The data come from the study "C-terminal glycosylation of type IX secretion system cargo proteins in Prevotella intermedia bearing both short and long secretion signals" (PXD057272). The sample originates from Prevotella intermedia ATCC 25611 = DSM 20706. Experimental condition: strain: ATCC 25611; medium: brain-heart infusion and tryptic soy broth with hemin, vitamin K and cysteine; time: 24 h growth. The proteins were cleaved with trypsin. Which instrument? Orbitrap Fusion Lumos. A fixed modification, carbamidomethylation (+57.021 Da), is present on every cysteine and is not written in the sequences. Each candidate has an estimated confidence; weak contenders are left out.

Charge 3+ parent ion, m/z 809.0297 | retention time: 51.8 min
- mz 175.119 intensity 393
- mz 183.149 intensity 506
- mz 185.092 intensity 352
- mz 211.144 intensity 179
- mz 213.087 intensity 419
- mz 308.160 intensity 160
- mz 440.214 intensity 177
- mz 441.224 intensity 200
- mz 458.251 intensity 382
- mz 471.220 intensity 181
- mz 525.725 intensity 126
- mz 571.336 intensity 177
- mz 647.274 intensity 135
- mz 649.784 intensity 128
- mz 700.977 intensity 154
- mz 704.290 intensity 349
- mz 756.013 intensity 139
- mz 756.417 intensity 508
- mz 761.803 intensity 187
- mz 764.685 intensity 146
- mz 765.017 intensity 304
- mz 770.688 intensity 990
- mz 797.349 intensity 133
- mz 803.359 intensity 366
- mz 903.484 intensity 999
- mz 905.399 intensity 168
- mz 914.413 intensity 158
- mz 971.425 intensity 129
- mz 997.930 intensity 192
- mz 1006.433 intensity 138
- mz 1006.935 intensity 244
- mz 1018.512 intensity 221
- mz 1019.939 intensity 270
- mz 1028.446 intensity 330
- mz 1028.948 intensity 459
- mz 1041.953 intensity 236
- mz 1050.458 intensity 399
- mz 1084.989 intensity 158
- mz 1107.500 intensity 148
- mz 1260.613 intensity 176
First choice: DPINDQTTLEGANDFGQLPWR with a calcium ion in place of two protons (+37.947 Da) (unlocalised)
Probability: 90%
Not ruled out: -
Precursor neutral mass: 2424.067 Da
Interpreted peaks:
m/z 175.119: y1
m/z 458.251: y3
m/z 571.336: y4
m/z 756.417: y6
m/z 903.484: y7
m/z 1018.512: y8
m/z 1260.613: y11
m/z 1050.458: y18++
m/z 770.688: y20+++
m/z 213.087: b2
m/z 440.214: b4
m/z 441.224: y3-NH3
m/z 1041.953: y18-NH3++
m/z 308.160: b3-H2O
m/z 185.092: a2
m/z 803.359: precursor-NH3+++
m/z 183.149: internal PI-CO
m/z 211.144: internal PI
m/z 471.220: internal INDQ